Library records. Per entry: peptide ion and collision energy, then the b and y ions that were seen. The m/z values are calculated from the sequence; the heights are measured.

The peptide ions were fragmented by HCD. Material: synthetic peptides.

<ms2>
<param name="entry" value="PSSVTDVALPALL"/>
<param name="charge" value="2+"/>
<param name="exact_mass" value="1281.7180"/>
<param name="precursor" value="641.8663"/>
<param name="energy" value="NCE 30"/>
<MZ>132.102 245.186 371.193 413.276 526.360 587.267 686.336 757.373 870.457 1038.547</MZ>
<y>370 580 120 1000 120 310 210 680 860 410</y>
<ann>"y1" "y2" "b4" "y4" "y5" "b6" "b7" "b8" "b9" "b11"</ann>
</ms2>

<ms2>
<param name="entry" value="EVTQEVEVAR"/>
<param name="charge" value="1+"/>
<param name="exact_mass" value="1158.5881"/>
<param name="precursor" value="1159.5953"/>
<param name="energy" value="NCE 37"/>
<MZ>175.119 229.118 330.166 345.224 458.225 573.336 587.267</MZ>
<y>1000 430 310 600 560 660 540</y>
<ann>"y1" "b2" "b3" "y3" "b4" "y5" "b5"</ann>
</ms2>

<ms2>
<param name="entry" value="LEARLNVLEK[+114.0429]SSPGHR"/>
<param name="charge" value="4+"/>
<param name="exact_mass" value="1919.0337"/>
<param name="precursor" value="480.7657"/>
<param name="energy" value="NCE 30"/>
<MZ>175.119 233.630 243.134 277.146 312.178 349.203 369.199 398.737 441.731 455.279 466.252 506.252 519.801 536.297 553.284 559.976 562.794 602.990 612.328 640.316 684.386 697.399 796.468 882.454 909.552 1011.497 1038.594</MZ>
<y>180 220 230 50 70 80 140 80 280 70 1000 160 50 20 410 510 200 570 50 670 70 240 500 140 60 100 40</y>
<ann>"y1" "y4++" "b2" "y5++" "y2" "b6++" "y3" "b7++" "y7++" "b8++" "y4" "y8++" "b9++" "y13+++" "y5" "y14+++" "y9++" "y15+++" "y10++" "y6" "b11++" "b6" "b7" "y7" "b8" "y8" "b9"</ann>
</ms2>

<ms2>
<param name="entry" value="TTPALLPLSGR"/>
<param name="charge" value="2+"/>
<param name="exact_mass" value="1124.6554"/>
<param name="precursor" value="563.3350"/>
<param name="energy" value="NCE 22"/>
<MZ>203.103 462.287 484.277 529.309 597.361 642.393 755.477 923.567</MZ>
<y>50 1000 10 130 20 50 30 70</y>
<ann>"b2" "y9++" "b5" "y5" "b6" "y6" "y7" "y9"</ann>
</ms2>

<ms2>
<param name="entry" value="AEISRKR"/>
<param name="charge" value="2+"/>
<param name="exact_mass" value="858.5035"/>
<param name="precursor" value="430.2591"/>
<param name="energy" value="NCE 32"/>
<MZ>175.119 201.087 303.214 314.171 330.219 394.741 546.347 557.304 659.431 685.399</MZ>
<y>1000 500 150 40 720 130 120 90 100 490</y>
<ann>"y1" "b2" "y2" "b3" "y5++" "y6++" "y4" "b5" "y5" "b6"</ann>
</ms2>

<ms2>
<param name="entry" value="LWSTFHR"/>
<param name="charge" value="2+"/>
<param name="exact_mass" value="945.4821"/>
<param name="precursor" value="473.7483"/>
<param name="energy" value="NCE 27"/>
<MZ>175.119 300.171 312.178 324.167 387.203 417.206 459.246 560.294 647.326 833.405</MZ>
<y>60 180 30 20 10 130 50 100 1000 150</y>
<ann>"y1" "b2" "y2" "y5++" "b3" "y6++" "y3" "y4" "y5" "y6"</ann>
</ms2>